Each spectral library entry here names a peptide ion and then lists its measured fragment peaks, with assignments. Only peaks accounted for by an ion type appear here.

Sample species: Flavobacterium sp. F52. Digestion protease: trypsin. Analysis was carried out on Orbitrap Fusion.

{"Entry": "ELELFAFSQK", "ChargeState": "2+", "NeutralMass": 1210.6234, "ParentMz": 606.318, "peaks": [
  {"mz": 727.374, "intensity": 10000, "assignment": "y(6)"},
  {"mz": 580.304, "intensity": 9097, "assignment": "y(5)"},
  {"mz": 969.500, "intensity": 5337, "assignment": "y(8)"},
  {"mz": 840.458, "intensity": 5249, "assignment": "y(7)"},
  {"mz": 362.204, "intensity": 3154, "assignment": "y(3)"},
  {"mz": 354.163, "intensity": 3057, "assignment": "b(3)-H2O"},
  {"mz": 509.268, "intensity": 2683, "assignment": "y(4)"},
  {"mz": 372.182, "intensity": 1655, "assignment": "b(3)"},
  {"mz": 243.138, "intensity": 1234, "assignment": "b(2)"},
  {"mz": 467.250, "intensity": 970, "assignment": "b(4)-H2O"},
  {"mz": 597.798, "intensity": 764, "assignment": "parent-NH3++"},
  {"mz": 485.249, "intensity": 637, "assignment": "y(8)++"},
  {"mz": 850.427, "intensity": 578, "assignment": "b(7)"},
  {"mz": 258.147, "intensity": 539, "assignment": "y(2)-NH3"}
]}
Estimated confidence: 0.99